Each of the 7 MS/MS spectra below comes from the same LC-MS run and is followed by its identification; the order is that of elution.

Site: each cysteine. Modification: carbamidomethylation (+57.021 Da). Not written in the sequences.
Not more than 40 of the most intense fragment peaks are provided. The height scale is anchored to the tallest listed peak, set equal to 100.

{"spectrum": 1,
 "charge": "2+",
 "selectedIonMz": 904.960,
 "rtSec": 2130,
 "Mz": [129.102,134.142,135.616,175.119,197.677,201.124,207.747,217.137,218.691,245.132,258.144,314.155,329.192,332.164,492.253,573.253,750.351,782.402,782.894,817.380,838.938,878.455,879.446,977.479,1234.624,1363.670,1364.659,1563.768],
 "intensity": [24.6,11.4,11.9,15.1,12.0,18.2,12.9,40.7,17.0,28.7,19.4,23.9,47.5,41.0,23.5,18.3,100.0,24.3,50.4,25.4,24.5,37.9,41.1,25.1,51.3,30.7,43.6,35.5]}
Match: MLSLENELKGNSYPGR picked at isotope +1, 99%
Share of listed intensity explained: 66%
Cleavages seen: 11 of 15
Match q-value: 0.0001
Labelled peaks:
mz,ion
750.351,y7+
1234.624,y11+
329.192,y3+
332.164,b3+
217.137,a2+
878.455,y8+
1563.768,y14+
1363.670,y12+
245.132,b2+
817.380,b7+
838.938,y15++
782.402,y14++
314.155,b3-H2O+
492.253,y4+
201.124,int LS
175.119,y1+

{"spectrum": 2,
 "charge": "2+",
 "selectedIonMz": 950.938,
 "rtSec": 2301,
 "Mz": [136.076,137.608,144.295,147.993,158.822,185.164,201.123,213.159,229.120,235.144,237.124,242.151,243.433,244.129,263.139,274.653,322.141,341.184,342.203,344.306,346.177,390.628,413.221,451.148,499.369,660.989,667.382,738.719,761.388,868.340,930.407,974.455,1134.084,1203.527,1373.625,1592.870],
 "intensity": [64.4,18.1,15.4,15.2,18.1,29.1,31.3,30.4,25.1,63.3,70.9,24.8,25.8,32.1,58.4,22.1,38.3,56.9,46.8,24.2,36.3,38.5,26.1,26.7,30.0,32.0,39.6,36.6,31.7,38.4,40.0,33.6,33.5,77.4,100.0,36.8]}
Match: YVTYGIDNDEFTYTAK picked at isotope +1, 85%
Share of listed intensity explained: 37%
Cleavages seen: 4 of 15
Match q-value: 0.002
Labelled peaks:
mz,ion
1373.625,y12+
1203.527,y10+
136.076,Y immonium
235.144,a2+
263.139,b2+
322.141,int TYG
346.177,b3-H2O+
974.455,y8+
201.123,y2-NH3+

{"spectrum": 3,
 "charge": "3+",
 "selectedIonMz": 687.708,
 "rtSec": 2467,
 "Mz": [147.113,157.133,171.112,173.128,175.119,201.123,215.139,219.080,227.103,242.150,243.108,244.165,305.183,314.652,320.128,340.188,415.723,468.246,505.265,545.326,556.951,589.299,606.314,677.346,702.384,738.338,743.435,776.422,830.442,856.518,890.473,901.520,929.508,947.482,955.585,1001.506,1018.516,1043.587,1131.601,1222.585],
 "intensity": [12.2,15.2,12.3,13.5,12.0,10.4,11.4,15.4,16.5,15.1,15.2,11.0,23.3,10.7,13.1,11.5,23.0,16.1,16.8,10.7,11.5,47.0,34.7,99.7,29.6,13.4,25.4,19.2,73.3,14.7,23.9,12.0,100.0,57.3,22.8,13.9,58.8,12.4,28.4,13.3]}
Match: KAYPELQVIAGNVATAEGTK picked at isotope +1, 99%
Share of listed intensity explained: 76%
Cleavages seen: 13 of 19
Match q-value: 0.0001
Labelled peaks:
mz,ion
929.508,b8+
677.346,y7+
830.442,b7+
1018.516,y11+
947.482,y10+
589.299,b5+
606.314,y6+
702.384,b6+
1131.601,y12+
890.473,y9+
305.183,y3+
415.723,b7++
776.422,y8+
505.265,y5+
227.103,int PE
468.246,int PELQ
243.108,int AGN
242.150,int LQ
1001.506,y11-NH3+
171.112,int VA
147.113,y1+
901.520,a8+
340.188,int PEL

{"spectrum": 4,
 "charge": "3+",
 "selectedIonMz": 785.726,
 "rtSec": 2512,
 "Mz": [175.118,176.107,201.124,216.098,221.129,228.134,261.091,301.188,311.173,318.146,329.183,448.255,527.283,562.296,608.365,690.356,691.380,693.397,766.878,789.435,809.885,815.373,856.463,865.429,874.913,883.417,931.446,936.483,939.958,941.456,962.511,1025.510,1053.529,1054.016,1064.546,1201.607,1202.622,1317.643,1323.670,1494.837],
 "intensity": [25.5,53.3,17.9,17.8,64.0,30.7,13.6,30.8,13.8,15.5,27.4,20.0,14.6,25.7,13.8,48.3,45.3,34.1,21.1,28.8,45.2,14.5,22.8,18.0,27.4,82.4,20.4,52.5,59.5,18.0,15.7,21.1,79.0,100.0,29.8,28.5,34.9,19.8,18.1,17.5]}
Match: FTGGLLFSSQDHQFVQTTANR picked at isotope +1, 99%
Share of listed intensity explained: 55%
Cleavages seen: 11 of 20
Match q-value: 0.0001
Labelled peaks:
mz,ion
883.417,y15++
1053.529,y19++
221.129,a2+
939.958,y16++
936.483,y8+
690.356,y6+
809.885,y14++
228.134,int VQ
1064.546,y9+
789.435,y7+
1201.607,y10+
329.183,int VQT
874.913,y15-NH3++
562.296,y5+
175.118,y1+
931.446,y16-NH3++
216.098,int SQ
311.173,int VQT-H2O

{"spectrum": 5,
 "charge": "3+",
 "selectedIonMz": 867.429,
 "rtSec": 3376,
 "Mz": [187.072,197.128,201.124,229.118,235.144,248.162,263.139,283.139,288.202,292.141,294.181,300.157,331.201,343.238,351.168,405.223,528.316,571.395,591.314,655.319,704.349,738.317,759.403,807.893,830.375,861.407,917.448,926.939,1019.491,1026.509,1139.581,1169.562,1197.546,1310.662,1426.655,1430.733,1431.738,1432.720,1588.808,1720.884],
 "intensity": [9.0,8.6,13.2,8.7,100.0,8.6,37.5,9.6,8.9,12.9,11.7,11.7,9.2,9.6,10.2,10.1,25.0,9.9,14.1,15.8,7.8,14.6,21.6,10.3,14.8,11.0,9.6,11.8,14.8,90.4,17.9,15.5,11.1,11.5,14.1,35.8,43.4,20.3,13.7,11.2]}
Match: YVEGLSVMMGTPGHIPVYNQMFK picked at isotope +2, 90%
Share of listed intensity explained: 60%
Cleavages seen: 7 of 22
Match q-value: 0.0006
Labelled peaks:
mz,ion
235.144,a2+
1026.509,y8+
1431.738,y12+ iso1
263.139,b2+
1430.733,y12+
1139.581,y9+
830.375,y6+
1588.808,y14+
201.124,int LS
292.141,int PGH
294.181,y2+
300.157,int EGL
861.407,b8-H2O+
405.223,int PGHI
187.072,int EG
229.118,int VE
197.128,int PV

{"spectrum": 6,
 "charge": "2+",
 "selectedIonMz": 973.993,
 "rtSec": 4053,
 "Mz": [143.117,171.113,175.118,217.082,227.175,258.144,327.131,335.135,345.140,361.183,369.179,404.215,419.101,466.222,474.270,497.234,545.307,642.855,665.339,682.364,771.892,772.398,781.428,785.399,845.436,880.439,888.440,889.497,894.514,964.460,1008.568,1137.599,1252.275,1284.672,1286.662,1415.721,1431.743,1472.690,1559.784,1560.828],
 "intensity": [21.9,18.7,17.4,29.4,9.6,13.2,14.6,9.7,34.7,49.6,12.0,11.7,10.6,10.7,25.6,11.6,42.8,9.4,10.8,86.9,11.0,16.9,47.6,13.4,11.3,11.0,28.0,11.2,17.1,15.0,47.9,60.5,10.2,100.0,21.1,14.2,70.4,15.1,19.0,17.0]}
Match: AVSEQFFENLVHALGER picked at isotope +1, 99%
Share of listed intensity explained: 80%
Cleavages seen: 14 of 16
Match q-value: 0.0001
Labelled peaks:
mz,ion
1284.672,y11+
682.364,y6+
1431.743,y12+
1137.599,y10+
361.183,y3+
1008.568,y9+
781.428,y7+
545.307,y5+
345.140,int SEQ
217.082,int SE
888.440,y15++
474.270,y4+
143.117,a2+
1559.784,y13+
171.113,b2+
175.118,y1+
894.514,y8+
772.398,y13-NH3++ iso1
327.131,int SEQ-H2O
258.144,b3+
369.179,b4-H2O+
497.234,b5-H2O+
771.892,y13-NH3++
665.339,y6-NH3+

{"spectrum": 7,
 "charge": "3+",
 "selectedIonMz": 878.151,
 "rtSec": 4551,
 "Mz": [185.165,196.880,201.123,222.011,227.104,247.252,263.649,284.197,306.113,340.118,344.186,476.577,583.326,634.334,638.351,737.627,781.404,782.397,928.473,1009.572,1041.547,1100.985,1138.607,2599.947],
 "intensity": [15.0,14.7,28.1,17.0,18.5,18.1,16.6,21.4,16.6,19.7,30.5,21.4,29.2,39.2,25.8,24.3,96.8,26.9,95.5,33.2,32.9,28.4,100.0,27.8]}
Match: GLLPEDAKEILLSNPLFFGATMVR picked at isotope +1, 90%
Share of listed intensity explained: 54%
Cleavages seen: 6 of 23
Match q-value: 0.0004
Labelled peaks:
mz,ion
1138.607,y10+
781.404,y7+
928.473,y8+
634.334,y6+
1041.547,y9+
201.123,int LS
284.197,b3+
227.104,int PE

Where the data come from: The study's record names Anaerostipes caccae and Pseudoramibacter alactolyticus. The digesting enzyme was trypsin. Mass spectrometer Q Exactive, fragmentation HCD.